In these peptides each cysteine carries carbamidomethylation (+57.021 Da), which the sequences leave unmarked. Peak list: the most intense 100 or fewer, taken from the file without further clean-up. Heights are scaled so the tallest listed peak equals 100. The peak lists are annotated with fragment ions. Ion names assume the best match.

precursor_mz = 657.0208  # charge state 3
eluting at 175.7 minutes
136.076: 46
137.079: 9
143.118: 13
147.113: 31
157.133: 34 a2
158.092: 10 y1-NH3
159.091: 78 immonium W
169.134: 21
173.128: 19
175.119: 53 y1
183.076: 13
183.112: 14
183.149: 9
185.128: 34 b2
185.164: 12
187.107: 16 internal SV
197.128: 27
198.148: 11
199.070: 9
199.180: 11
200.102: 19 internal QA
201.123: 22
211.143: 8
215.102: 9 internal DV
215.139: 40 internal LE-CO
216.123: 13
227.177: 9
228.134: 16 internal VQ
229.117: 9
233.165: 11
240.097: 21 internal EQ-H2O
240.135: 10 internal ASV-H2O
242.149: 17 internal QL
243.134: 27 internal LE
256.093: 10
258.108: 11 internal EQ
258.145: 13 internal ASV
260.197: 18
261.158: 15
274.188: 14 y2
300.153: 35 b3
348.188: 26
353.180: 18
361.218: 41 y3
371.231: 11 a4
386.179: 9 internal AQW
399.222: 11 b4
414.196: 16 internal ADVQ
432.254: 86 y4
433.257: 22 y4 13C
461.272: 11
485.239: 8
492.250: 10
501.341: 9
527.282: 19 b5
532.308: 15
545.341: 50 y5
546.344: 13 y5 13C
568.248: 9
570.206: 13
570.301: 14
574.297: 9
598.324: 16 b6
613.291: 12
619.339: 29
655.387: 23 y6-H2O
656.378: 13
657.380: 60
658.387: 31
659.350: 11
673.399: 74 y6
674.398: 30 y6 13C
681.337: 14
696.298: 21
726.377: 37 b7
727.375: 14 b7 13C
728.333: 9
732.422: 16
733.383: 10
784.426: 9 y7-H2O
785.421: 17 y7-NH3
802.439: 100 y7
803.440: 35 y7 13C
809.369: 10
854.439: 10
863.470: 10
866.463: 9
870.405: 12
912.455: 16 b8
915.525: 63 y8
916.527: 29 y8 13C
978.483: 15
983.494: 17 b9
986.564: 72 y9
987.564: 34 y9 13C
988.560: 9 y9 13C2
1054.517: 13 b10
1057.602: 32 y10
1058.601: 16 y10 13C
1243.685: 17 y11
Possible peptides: {"IADVQAQWAALEQLASVR": 0.99}
Modified residues: none; Elemental formula: C87H141N25O27; Calculated monoisotopic mass: 1968.0429 Da; Mass error: -1.2 ppm; Intensity explained: 64%; Bonds covered: 16 of 17; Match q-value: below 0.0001; Organism: Danio rerio; Residues the ladder does not order: I1-A2

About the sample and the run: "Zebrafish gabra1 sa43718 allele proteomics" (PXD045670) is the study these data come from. The biological material was derived from Danio rerio. The sample: material: whole brain homogenate. enzyme=trypsin. Spectra from Q Exactive.